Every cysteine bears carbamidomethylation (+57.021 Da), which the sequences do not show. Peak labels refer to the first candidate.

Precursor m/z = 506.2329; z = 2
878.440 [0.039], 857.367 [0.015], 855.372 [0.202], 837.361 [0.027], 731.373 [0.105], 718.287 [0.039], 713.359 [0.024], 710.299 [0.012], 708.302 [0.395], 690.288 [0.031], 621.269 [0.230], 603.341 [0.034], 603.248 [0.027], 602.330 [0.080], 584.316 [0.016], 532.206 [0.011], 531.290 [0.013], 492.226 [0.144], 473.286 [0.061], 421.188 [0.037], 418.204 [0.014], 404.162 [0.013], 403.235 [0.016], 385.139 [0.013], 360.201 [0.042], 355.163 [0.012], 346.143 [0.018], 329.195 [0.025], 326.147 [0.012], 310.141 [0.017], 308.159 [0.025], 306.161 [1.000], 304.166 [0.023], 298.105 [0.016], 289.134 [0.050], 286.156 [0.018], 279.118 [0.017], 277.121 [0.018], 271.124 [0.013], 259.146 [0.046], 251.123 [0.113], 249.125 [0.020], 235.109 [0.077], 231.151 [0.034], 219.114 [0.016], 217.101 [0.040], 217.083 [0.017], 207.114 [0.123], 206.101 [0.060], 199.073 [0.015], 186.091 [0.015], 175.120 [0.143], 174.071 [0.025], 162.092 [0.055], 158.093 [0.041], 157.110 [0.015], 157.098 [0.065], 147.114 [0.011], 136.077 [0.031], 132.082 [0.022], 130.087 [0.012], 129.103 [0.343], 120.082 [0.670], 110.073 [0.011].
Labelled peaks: y(1) +R = 175.120, y(2) +M = 306.161, y(3) +D = 421.188, y(4) +A = 492.226, y(5) +E = 621.269, y(6) +S = 708.302, y(7) +F = 855.372, b(2) +GV = 157.098, b(3) +F = 304.166, y(1)-H2O = 157.110, y(1)-NH3 = 158.093, y(2)-NH3 = 289.134, y(3)-NH3 = 404.162, y(6)-H2O = 690.288, y(6)-NH3^2 = 346.143, b(3)-H2O = 286.156, a(2) = 129.103, internal SE-H2O = 199.073, internal FS-CO = 207.114, internal SE = 217.083, internal FS = 235.109, imm. F = 120.082
Top candidate: GVFSEADMR (99%)
Observed mass: 1010.451 Da; Stretches of unproven order: G1-V2

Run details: The sample analysed here came from Homo sapiens. Fragmentation type: HCD.